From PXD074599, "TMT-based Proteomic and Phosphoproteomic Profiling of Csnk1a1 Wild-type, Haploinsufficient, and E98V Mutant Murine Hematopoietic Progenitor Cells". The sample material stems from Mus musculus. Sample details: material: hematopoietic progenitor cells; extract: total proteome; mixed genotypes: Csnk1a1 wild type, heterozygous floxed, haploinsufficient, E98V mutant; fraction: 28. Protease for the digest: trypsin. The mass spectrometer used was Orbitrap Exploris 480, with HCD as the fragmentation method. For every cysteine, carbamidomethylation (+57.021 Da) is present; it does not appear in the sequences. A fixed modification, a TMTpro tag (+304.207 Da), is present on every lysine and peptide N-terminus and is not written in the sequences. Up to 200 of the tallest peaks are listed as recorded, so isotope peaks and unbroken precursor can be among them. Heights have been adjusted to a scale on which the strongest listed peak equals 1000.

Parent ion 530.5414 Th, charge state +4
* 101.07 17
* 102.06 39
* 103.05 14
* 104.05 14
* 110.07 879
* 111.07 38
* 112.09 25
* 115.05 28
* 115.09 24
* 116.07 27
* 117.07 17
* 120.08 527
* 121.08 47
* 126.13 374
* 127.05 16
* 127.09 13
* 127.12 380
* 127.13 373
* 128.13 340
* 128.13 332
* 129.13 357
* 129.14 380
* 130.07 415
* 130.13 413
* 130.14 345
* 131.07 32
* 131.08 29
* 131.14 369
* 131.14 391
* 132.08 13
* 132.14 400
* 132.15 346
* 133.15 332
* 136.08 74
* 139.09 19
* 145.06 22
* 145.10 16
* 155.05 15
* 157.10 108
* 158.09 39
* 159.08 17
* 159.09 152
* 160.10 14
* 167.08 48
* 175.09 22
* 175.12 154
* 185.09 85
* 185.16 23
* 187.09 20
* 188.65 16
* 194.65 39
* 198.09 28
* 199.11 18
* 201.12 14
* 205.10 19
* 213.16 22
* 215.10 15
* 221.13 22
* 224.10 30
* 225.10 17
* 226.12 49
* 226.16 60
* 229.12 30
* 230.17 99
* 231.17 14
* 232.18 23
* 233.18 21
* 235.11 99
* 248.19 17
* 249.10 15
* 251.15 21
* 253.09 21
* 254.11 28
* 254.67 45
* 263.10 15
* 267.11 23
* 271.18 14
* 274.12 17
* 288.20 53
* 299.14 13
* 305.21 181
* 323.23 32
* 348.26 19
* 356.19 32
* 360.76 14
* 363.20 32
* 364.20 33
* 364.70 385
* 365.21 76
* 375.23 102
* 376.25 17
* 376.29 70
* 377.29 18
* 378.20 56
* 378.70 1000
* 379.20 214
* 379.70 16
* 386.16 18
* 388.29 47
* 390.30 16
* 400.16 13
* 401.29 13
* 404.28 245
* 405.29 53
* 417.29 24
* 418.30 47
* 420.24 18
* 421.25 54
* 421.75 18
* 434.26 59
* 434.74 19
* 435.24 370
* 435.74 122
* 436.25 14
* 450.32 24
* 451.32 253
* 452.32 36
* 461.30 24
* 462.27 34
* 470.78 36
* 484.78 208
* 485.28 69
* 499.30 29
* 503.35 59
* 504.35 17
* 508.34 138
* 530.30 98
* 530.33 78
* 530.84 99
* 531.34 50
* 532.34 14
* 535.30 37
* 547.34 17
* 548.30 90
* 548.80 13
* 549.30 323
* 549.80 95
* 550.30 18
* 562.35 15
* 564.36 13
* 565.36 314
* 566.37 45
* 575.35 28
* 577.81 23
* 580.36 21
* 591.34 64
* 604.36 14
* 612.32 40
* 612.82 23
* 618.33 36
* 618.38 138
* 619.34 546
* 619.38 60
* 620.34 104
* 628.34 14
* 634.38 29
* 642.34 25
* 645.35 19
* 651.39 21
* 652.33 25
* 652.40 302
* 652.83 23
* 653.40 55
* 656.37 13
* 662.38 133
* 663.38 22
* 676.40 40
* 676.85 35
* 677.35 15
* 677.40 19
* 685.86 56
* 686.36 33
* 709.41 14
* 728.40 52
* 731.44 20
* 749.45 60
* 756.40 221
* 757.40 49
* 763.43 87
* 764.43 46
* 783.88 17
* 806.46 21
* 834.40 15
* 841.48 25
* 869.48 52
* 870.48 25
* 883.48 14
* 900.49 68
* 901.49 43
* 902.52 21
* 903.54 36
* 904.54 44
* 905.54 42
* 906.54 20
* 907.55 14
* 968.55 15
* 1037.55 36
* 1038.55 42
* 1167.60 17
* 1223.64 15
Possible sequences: {"ENAHIVEWSPSGGK": "99%"}
Calculated mass: 2118.1355 Da | Precursor mass error: +0.5 ppm | Matched intensity: 69% | Cleavages seen: 13 of 13 | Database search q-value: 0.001 | Protein's organism: Mus musculus | Observed mass: 2118.136 Da | Stretches of unproven order: none
Peak identities: {"102.06": "immonium E", "110.07": "immonium H", "111.07": "immonium H M+1", "115.05": "internal GG", "117.07": "internal SG-CO", "126.13": "tag reporter", "127.05": "internal SG-H2O", "127.12": "tag reporter", "127.13": "tag reporter", "128.13": "tag reporter", "128.13": "tag reporter", "129.13": "tag reporter", "129.14": "tag reporter", "130.13": "tag reporter", "130.14": "tag reporter", "131.14": "tag reporter", "131.14": "tag reporter", "132.14": "tag reporter", "132.15": "tag reporter", "133.15": "tag reporter", "145.06": "internal SG", "157.10": "internal SP-CO", "159.09": "immonium W", "160.10": "immonium W M+1", "167.08": "internal SP-H2O", "185.09": "internal SP", "185.16": "internal IV-CO", "201.12": "internal VE-CO", "213.16": "internal IV", "226.16": "y1(2+)", "229.12": "internal VE", "251.15": "internal HI", "254.67": "y2(2+)", "274.12": "internal WS", "299.14": "internal PSGG", "305.21": "tag ion", "375.23": "y5(2+)", "378.70": "b4(2+)", "379.20": "b4(2+) M+1", "379.70": "b4(2+) M+2", "434.26": "b1", "435.24": "b5(2+)", "435.74": "b5(2+) M+1", "451.32": "y1", "452.32": "y1 M+1", "484.78": "b6(2+)", "485.28": "b6(2+) M+1", "508.34": "y2", "548.30": "b2", "549.30": "b7(2+)", "549.80": "b7(2+) M+1", "550.30": "b7(2+) M+2", "565.36": "y3", "566.37": "y3 M+1", "591.34": "a3", "619.34": "b3", "620.34": "b3 M+1", "634.38": "y4-H2O", "642.34": "b8(2+)", "652.40": "y4", "653.40": "y4 M+1", "676.85": "b9-H2O(2+)", "677.35": "b9-H2O(2+) M+1", "685.86": "b9(2+)", "686.36": "b9(2+) M+1", "728.40": "a4", "731.44": "y5-H2O", "749.45": "y5", "756.40": "b4", "757.40": "b4 M+1", "841.48": "a5", "869.48": "b5", "870.48": "b5 M+1", "968.55": "b6"}